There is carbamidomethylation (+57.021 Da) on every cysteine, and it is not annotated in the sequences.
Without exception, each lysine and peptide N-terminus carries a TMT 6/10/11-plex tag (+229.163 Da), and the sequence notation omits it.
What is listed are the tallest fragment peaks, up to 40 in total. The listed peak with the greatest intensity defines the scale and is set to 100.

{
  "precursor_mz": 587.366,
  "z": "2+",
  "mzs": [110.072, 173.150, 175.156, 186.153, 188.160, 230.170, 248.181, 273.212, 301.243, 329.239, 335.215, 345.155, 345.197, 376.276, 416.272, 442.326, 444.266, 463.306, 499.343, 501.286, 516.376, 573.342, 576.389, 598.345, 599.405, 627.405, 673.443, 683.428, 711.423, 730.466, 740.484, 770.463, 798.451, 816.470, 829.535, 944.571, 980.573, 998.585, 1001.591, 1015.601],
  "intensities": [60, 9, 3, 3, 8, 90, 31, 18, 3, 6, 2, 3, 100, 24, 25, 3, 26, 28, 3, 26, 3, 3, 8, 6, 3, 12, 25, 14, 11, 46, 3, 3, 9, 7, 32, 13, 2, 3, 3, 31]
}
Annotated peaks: 376.276 y(1), 463.306 y(2), 576.389 y(3), 673.443 y(4), 730.466 y(5), 829.535 y(6), 345.197 b(1), 444.266 b(2), 501.286 b(3), 598.345 b(4), 711.423 b(5), 798.451 b(6), 416.272 a(2), 683.428 a(5), 770.463 a(6), 230.170 cleaved tag
Rank 1: DVGPLSK
Conf.: very high, 99%
Competing matches: none
Modified residues: only the fixed ones
Calculated monoisotopic mass: 1172.7171 Da
Matched intensity: 67%
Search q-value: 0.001
Precursor neutral mass: 1172.717 Da

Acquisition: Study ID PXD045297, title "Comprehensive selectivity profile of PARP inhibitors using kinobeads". Species sampled: Homo sapiens. Sample conditions: material: lysate mix of HEK293, K-562, HepG2 cells and placenta; method: kinobeads pull-down, TMT labelled. Protease for the digest: trypsin.